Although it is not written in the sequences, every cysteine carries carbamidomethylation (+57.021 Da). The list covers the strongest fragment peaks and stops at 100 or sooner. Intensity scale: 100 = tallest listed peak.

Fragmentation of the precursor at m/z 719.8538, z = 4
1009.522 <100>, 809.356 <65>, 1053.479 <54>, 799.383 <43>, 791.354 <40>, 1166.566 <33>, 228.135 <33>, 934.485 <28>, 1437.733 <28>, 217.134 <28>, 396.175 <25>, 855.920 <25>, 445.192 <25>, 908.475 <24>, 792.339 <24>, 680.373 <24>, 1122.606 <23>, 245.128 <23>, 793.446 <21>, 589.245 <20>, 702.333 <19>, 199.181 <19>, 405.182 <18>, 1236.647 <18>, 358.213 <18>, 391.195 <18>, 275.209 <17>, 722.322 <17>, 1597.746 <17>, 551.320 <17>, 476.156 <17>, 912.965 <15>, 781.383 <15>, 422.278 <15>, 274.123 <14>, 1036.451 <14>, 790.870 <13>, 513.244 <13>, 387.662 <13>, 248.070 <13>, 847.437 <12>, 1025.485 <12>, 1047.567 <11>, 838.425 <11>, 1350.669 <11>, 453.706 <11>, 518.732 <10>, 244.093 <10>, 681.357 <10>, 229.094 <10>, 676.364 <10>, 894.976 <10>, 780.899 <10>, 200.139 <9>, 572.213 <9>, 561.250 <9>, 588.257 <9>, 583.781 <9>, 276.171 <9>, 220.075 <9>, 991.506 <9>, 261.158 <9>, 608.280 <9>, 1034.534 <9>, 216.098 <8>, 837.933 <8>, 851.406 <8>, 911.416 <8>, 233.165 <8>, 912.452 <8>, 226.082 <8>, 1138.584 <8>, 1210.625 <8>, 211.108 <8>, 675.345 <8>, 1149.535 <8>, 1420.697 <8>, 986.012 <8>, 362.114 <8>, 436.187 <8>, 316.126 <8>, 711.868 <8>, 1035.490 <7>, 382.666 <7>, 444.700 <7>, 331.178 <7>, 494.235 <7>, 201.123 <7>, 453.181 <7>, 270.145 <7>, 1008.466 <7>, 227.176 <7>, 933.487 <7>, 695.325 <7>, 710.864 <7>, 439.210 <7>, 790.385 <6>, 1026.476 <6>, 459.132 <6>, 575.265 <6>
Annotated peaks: 275.21 (y2), 422.28 (y3), 551.32 (y4), 680.37 (y5), 793.45 (y6), 908.48 (y7), 1009.52 (y8), 1122.61 (y9), 1236.65 (y10), 1437.73 (y12), 1597.75 (y13), 799.38 (y13^2), 855.92 (y14^2), 912.45 (y15^2), 986.01 (y16^2), 1034.53 (y17^2), 244.09 (b2), 494.24 (b4), 608.28 (b5), 722.32 (b6), 809.36 (b7), 405.18 (b7^2), 453.71 (b8^2), 1053.48 (b9), 1166.57 (b10), 583.78 (b10^2), 991.51 (y8-H2O), 1420.70 (y12-NH3), 710.86 (y12-NH3^2), 790.39 (y13-H2O^2), 790.87 (y13-NH3^2), 226.08 (b2-H2O), 791.35 (b7-H2O), 792.34 (b7-NH3), 396.18 (b7-H2O^2), 444.70 (b8-H2O^2), 445.19 (b8-NH3^2), 1036.45 (b9-NH3), 518.73 (b9-NH3^2), 1149.54 (b10-NH3), 575.27 (b10-NH3^2), 216.10 (a2), 1025.49 (a9), 199.18 (int. LI-CO), 200.14 (int. NI-CO), 217.13 (int. PF-CO), 220.08 (int. CS-CO), 227.18 (int. LI), 228.14 (int. NI), 229.09 (int. NN), 233.17 (int. FL-CO), 245.13 (int. PF), 248.07 (int. CS), 261.16 (int. FL), 274.12 (int. IC), 276.17 (int. FK), 316.13 (int. NNS), 358.21 (int. PFL), 362.11 (int. CSN), 476.16 (int. CSNN)
Possible peptides:
1) NELHNNSPFLICSNNITDIEEFKK [near certain, 99%]
PTMs: only the fixed ones
Molecular formula: C125H194N34O42S
Error: +1.7 ppm
Explained intensity: 73%
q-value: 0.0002
Observed mass: 2875.386 Da

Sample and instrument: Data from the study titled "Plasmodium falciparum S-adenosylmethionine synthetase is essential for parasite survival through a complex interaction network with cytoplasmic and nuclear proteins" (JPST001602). The sample: organism: Plasmodium falciparum; strain: NF54; extract: streptavidin pull-down of biotinylated proteins; method: nanoLC-MS/MS Orbitrap Exploris 480 DDA positive mode. Proteolysis was carried out with trypsin. Fragmentation | HCD.